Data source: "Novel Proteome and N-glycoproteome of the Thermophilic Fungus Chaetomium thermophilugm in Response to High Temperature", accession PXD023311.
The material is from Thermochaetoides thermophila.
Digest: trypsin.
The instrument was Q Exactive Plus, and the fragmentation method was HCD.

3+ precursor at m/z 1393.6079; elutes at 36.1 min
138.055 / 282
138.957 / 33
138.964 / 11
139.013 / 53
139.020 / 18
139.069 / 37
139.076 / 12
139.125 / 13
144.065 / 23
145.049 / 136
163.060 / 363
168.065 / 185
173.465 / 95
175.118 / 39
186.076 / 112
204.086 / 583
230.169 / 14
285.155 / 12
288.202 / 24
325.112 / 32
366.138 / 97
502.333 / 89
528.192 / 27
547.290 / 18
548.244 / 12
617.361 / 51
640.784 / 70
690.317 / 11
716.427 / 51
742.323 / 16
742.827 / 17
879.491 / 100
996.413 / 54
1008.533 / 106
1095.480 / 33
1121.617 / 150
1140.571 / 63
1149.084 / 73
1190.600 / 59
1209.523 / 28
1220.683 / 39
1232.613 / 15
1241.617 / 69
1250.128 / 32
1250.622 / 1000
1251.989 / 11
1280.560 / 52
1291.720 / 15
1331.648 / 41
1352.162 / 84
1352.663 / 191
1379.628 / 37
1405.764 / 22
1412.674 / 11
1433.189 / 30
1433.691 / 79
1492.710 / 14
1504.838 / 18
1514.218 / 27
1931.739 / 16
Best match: [TMT6plex]-NC[Carbamidomethyl]SSDVNAVIEYVDTILR plus an N-glycan near 1882 Da; its composition is open
Posterior probability: 90%
Annotation: 1250.622: Y1 2+; 204.086: HexNAc; 138.055: HexNAc fragment; 1352.663: Y2 2+ isotope; 168.065: HexNAc-2H2O; 1121.617: y9; 186.076: HexNAc-H2O; 1008.533: y8; 879.491: y7; 366.138: HexHexNAc; 502.333: y4; 1352.162: Y2 2+; 1433.691: Y3 2+ isotope; 1149.084: Y0 2+; 716.427: y6; 617.361: y5; 1220.683: y10; 175.118: y1; 1433.189: Y3 2+; 1514.218: Y4 2+; 528.192: Hex2HexNAc; 288.202: y2; 144.065: HexNAc fragment; 1405.764: y12; 1504.838: y13; 1291.720: y11; 230.169: tag ion; 285.155: int. VNA